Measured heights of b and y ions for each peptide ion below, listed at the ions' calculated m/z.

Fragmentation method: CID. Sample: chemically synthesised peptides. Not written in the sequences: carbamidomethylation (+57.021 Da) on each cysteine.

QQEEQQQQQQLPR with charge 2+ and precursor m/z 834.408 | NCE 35
- 257.124;3 "b2"
- 272.172;100 "y2"
- 385.219;66 "y6²⁺"
- 385.256;66 "y3"
- 386.167;16 "b3"
- 513.278;63 "y8²⁺"
- 513.314;63 "y4"
- 515.210;7 "b4"
- 577.307;9 "y9²⁺"
- 641.373;81 "y5"
- 643.268;8 "b5"
- 706.350;5 "y11²⁺"
- 769.432;70 "y6"
- 770.379;22 "y12²⁺"
- 771.327;12 "b6"
- 897.490;59 "y7"
- 899.385;15 "b7"
- 1025.549;47 "y8"
- 1027.444;17 "b8"
- 1153.607;25 "y9"
- 1155.503;13 "b9"
- 1282.650;14 "y10"
- 1283.561;35 "b10"
- 1396.645;70 "b11"
- 1411.692;19 "y11"
- 1493.698;2 "b12"

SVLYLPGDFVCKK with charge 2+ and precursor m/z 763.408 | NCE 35
- 275.208;1 "y2"
- 300.192;8 "b3"
- 427.215;1 "y7²⁺"
- 435.238;6 "y3"
- 463.255;9 "b4"
- 475.742;8 "y8²⁺"
- 532.284;5 "y9²⁺"
- 534.307;1 "y4"
- 576.339;6 "b5"
- 613.816;8 "y10²⁺"
- 670.358;19 "y11²⁺"
- 673.392;1 "b6"
- 681.375;7 "y5"
- 690.355;1 "b12²⁺"
- 730.413;1 "b7"
- 796.402;1 "y6"
- 845.440;1 "b8"
- 853.424;4 "y7"
- 950.476;100 "y8"
- 992.509;1 "b9"
- 1063.560;19 "y9"
- 1091.577;1 "b10"
- 1226.624;7 "y10"
- 1251.608;1 "b11"
- 1339.708;2 "y11"
- 1379.703;1 "b12"

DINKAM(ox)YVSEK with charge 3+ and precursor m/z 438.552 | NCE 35
- 138.581;1 "y2²⁺"
- 147.113;1 "y1"
- 182.097;1 "y3²⁺"
- 229.118;7 "b2"
- 276.155;1 "y2"
- 313.163;1 "y5²⁺"
- 343.161;1 "b3"
- 345.168;1 "b6²⁺"
- 363.187;2 "y3"
- 386.681;1 "y6²⁺"
- 422.199;1 "y7²⁺"
- 426.700;2 "b7²⁺"
- 462.256;1 "y4"
- 471.256;1 "b4"
- 476.234;1 "b8²⁺"
- 486.247;2 "y8²⁺"
- 519.750;1 "b9²⁺"
- 542.293;1 "b5"
- 543.268;100 "y9²⁺"
- 584.271;1 "b10²⁺"
- 599.810;1 "y10²⁺"
- 625.319;2 "y5"
- 689.329;1 "b6"
- 772.355;1 "y6"
- 843.392;1 "y7"
- 852.392;1 "b7"
- 951.460;1 "b8"

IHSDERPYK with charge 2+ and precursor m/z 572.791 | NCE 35
- 227.108;1 "b4²⁺"
- 251.150;12 "b2"
- 282.169;1 "y4²⁺"
- 291.630;1 "b5²⁺"
- 310.176;1 "y2"
- 338.182;2 "b3"
- 369.680;1 "b6²⁺"
- 404.203;1 "y6²⁺"
- 407.229;2 "y3"
- 418.206;2 "b7²⁺"
- 447.719;1 "y7²⁺"
- 453.209;6 "b4"
- 499.738;9 "b8²⁺"
- 516.249;19 "y8²⁺"
- 563.330;100 "y4"
- 582.252;1 "b5"
- 692.373;10 "y5"
- 738.353;2 "b6"
- 807.400;3 "y6"
- 835.406;1 "b7"
- 894.432;24 "y7"
- 998.469;3 "b8"
- 1031.490;1 "y8"

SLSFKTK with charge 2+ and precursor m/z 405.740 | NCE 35
- 147.113;1 "y1"
- 201.123;22 "b2"
- 248.160;3 "y2"
- 262.166;1 "y4²⁺"
- 282.163;1 "b5²⁺"
- 288.155;4 "b3"
- 305.682;9 "y5²⁺"
- 362.224;7 "y6²⁺"
- 376.255;3 "y3"
- 435.224;1 "b4"
- 523.324;11 "y4"
- 563.319;1 "b5"
- 610.356;100 "y5"
- 664.366;3 "b6"
- 723.440;1 "y6"

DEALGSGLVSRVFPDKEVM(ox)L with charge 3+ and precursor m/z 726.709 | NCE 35
- 245.077;12 "b2"
- 279.137;3 "y2"
- 316.114;14 "b3"
- 318.175;1 "y5²⁺"
- 378.206;1 "y3"
- 424.215;12 "y7²⁺"
- 429.198;10 "b4"
- 486.219;3 "b5"
- 507.248;1 "y4"
- 543.283;20 "b11²⁺"
- 547.284;1 "y9²⁺"
- 573.251;4 "b6"
- 592.817;36 "b12²⁺"
- 625.334;8 "y10²⁺"
- 630.273;3 "b7"
- 635.343;2 "y5"
- 666.351;57 "b13²⁺"
- 668.850;10 "y11²⁺"
- 718.384;9 "y12²⁺"
- 743.357;2 "b8"
- 750.370;2 "y6"
- 772.391;2 "b15²⁺"
- 774.926;5 "y13²⁺"
- 803.437;16 "y14²⁺"
- 836.439;5 "b16²⁺"
- 842.425;3 "b9"
- 847.423;80 "y7"
- 875.464;100 "y16²⁺"
- 900.960;6 "b17²⁺"
- 929.457;3 "b10"
- 932.006;34 "y17²⁺"
- 950.494;40 "b18²⁺"
- 967.524;45 "y18²⁺"
- 994.491;21 "y8"
- 1024.012;21 "b19²⁺"
- 1085.559;2 "b11"
- 1093.560;4 "y9"
- 1184.627;8 "b12"
- 1249.661;1 "y10"
- 1331.695;4 "b13"
- 1336.693;1 "y11"
- 1692.899;1 "y15"

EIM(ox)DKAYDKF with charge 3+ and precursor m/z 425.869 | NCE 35
- 166.086;38 "y1"
- 205.108;1 "y3²⁺"
- 243.134;2 "b2"
- 286.639;50 "y4²⁺"
- 294.181;4 "y2"
- 317.149;1 "b5²⁺"
- 322.158;15 "y5²⁺"
- 386.205;18 "y6²⁺"
- 390.169;3 "b3"
- 409.208;52 "y3"
- 434.199;3 "b7²⁺"
- 443.719;80 "y7²⁺"
- 491.713;2 "b8²⁺"
- 505.196;1 "b4"
- 517.237;39 "y8²⁺"
- 555.760;30 "b9²⁺"
- 572.271;100 "y4"
- 633.291;3 "b5"
- 643.309;5 "y5"
- 704.328;1 "b6"
- 771.404;1 "y6"
- 867.392;3 "b7"
- 982.419;1 "b8"

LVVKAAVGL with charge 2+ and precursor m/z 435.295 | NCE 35
- 132.102;26 "y1"
- 189.123;5 "y2"
- 213.160;18 "b2"
- 256.184;1 "b5²⁺"
- 288.192;3 "y3"
- 312.228;4 "b3"
- 329.218;1 "y7²⁺"
- 341.237;1 "b7²⁺"
- 359.229;1 "y4"
- 378.753;2 "y8²⁺"
- 430.266;1 "y5"
- 440.323;1 "b4"
- 511.360;2 "b5"
- 558.361;4 "y6"
- 582.397;3 "b6"
- 657.429;52 "y7"
- 681.466;11 "b7"
- 738.487;100 "b8"
- 756.498;2 "y8"

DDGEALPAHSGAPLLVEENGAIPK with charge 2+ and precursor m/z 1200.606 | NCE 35
- 357.250;3 "y3"
- 417.125;1 "b4"
- 428.287;1 "y4"
- 485.308;7 "y5"
- 488.162;5 "b5"
- 561.247;1 "b12²⁺"
- 599.351;9 "y6"
- 601.246;15 "b6"
- 609.773;1 "b13²⁺"
- 640.366;1 "y12²⁺"
- 666.315;2 "b14²⁺"
- 675.885;1 "y13²⁺"
- 698.299;2 "b7"
- 704.396;1 "y14²⁺"
- 722.857;4 "b15²⁺"
- 728.394;10 "y7"
- 747.912;1 "y15²⁺"
- 769.336;4 "b8"
- 772.391;1 "b16²⁺"
- 816.441;22 "y16²⁺"
- 836.912;1 "b17²⁺"
- 857.436;30 "y8"
- 906.395;35 "b9"
- 957.028;38 "y19²⁺"
- 958.455;4 "b19²⁺"
- 993.427;24 "b10"
- 1050.449;8 "b11"
- 1057.068;5 "y21²⁺"
- 1069.589;19 "y10"
- 1121.486;74 "b12"
- 1218.539;1 "b13"
- 1279.726;100 "y12"
- 1331.623;15 "b14"
- 1350.763;15 "y13"
- 1407.784;44 "y14"
- 1444.707;28 "b15"
- 1494.816;69 "y15"
- 1543.775;39 "b16"
- 1631.875;27 "y16"
- 1672.818;15 "b17"
- 1702.912;8 "y17"
- 1799.965;91 "y18"
- 1801.860;15 "b18"
- 1913.049;2 "y19"
- 1915.903;5 "b19"
- 1972.925;2 "b20"
- 1984.086;1 "y20"

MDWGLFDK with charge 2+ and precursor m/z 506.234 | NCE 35
- 147.113;1 "y1"
- 247.075;33 "b2"
- 262.140;6 "y2"
- 290.160;1 "y5²⁺"
- 383.200;7 "y6²⁺"
- 409.208;15 "y3"
- 433.154;12 "b3"
- 440.714;1 "y7²⁺"
- 490.175;5 "b4"
- 522.292;7 "y4"
- 579.314;38 "y5"
- 603.260;9 "b5"
- 750.328;4 "b6"
- 765.393;100 "y6"
- 865.355;6 "b7"
- 880.420;50 "y7"